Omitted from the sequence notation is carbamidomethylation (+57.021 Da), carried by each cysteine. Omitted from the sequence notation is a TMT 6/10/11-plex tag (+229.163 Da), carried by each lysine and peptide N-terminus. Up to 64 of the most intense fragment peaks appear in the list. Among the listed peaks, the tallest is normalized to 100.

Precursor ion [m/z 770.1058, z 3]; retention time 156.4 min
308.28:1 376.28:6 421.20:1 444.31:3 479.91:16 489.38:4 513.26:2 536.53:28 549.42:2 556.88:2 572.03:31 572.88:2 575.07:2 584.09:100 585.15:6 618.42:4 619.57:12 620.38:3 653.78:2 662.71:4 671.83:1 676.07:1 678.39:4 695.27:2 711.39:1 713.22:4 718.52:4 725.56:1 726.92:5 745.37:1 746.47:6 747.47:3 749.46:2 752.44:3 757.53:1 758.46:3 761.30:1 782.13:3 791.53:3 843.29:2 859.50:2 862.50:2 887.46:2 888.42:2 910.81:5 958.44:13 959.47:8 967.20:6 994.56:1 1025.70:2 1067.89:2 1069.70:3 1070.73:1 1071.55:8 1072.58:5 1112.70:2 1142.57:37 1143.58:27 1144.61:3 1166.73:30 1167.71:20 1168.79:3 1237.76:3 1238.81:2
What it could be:
#1 SYFMEAIAPPLLQELK (confidence 0.99)
Modified residues: only the fixed ones
Molecular formula: C103[13C]8H176N20[15N]2O28S
Bond coverage: 11 of 15
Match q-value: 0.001
Protein: Fatty acid synthase (FASN, P49327)
Protein positions: 684-699
Residues the ladder does not order: S1-M4, P10-L11
Fragment annotation: 376.28 (y1), 479.91 (b6^2), 489.38 (y2), 536.53 (b7^2), 572.03 (b8^2), 584.09 (y8^2), 618.42 (y3), 619.57 (y9^2), 746.47 (y4), 747.47 (y4+i), 758.46 (b4), 782.13 (b12^2), 859.50 (y5), 887.46 (b5), 958.44 (b6), 959.47 (b6+i), 967.20 (b15^2), 1069.70 (y7), 1070.73 (y7+i), 1071.55 (b7), 1072.58 (b7+i), 1142.57 (b8), 1143.58 (b8+i), 1166.73 (y8), 1167.71 (y8+i), 1237.76 (y9), 1238.81 (y9+i)

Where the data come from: This one is from Homo sapiens. Sample conditions: fraction: 5. The proteins were cleaved with trypsin. Instrument and fragmentation method: Orbitrap Fusion Lumos, CID. Fragment masses are of low resolution, good to about 0.5 m/z.